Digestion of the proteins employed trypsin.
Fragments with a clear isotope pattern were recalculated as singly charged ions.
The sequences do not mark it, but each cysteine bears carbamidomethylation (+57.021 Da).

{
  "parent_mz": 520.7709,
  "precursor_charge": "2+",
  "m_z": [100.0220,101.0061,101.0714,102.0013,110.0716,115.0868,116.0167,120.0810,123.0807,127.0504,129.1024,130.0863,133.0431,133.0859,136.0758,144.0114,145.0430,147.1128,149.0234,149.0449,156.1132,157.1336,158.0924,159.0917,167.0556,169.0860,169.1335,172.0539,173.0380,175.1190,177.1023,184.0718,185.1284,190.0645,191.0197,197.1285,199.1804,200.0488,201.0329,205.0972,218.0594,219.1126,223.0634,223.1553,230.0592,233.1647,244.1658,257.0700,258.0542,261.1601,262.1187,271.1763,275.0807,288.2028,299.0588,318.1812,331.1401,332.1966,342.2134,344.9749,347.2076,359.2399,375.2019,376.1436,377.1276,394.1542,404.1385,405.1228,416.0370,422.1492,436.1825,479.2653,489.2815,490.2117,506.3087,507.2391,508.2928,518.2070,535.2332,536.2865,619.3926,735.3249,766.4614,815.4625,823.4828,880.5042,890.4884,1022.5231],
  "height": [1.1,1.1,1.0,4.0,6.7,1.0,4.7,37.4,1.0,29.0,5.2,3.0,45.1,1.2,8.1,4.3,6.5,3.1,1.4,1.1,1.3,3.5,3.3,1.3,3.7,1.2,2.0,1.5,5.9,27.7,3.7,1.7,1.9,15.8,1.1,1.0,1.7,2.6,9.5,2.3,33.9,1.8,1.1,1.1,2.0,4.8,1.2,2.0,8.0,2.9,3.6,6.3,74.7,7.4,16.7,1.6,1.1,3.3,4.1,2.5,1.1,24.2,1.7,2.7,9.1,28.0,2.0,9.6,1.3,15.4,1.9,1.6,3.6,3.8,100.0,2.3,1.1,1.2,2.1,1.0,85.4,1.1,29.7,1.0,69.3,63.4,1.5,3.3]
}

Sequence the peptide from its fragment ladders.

For precursor m/z 520.7709 and charge 2+: neutral mass 1039.527 Da.

y-ion ladder, read starting at the C-terminus, from H2O plus a proton (19.018):
y1 175.1190: +156.1012 = R
y2 288.2028: +113.0838 = L/I
y3 359.2399: +71.0371 = A
y4 506.3087: +147.0688 = F
y5 619.3926: +113.0839 = L/I
y6 766.4614: +147.0688 = F
y7 823.4828: +57.0214 = G
y8 880.5042: +57.0214 = G
The gap from the last y ion to the whole peptide (MH+) is 160.03, which corresponds to C(+57.02)

b series from the N-terminal end, starting value H+ (1.007):
b2 218.0594: +217.0521 = a gap, perhaps C(+57.02) + G
b3 275.0807: +57.0213 = G
b4 422.1492: +147.0685 = F
b5 535.2332: +113.0840 = L/I

The matched sequence, CGGFIFALR, has a theoretical mass of 1039.527 Da. Caveat: nothing in these steps tells L from I.

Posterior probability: 99%
Peak annotations:
F immonium	120.0810
a1	133.0431
AL-CO internal	157.1336
y1-NH3	158.0924
y1	175.1190
GF-CO internal	177.1023
AL internal	185.1284
a2	190.0645
b2-H2O	200.0488
GF internal	205.0972
b2	218.0594
FA internal	219.1126
FI-CO internal	233.1647
b3-H2O	257.0700
FI internal	261.1601
GGF internal	262.1187
y2-NH3	271.1763
b3	275.0807
y2	288.2028
GFI internal	318.1812
IFA internal	332.1966
y3-NH3	342.2134
y3	359.2399
GGFI internal	375.2019
a4	394.1542
b4-H2O	404.1385
b4	422.1492
FIFA internal	479.2653
y4-NH3	489.2815
y4	506.3087
a5	507.2391
b5	535.2332
y5	619.3926
b7-H2O	735.3249
y6	766.4614
y7	823.4828
y8	880.5042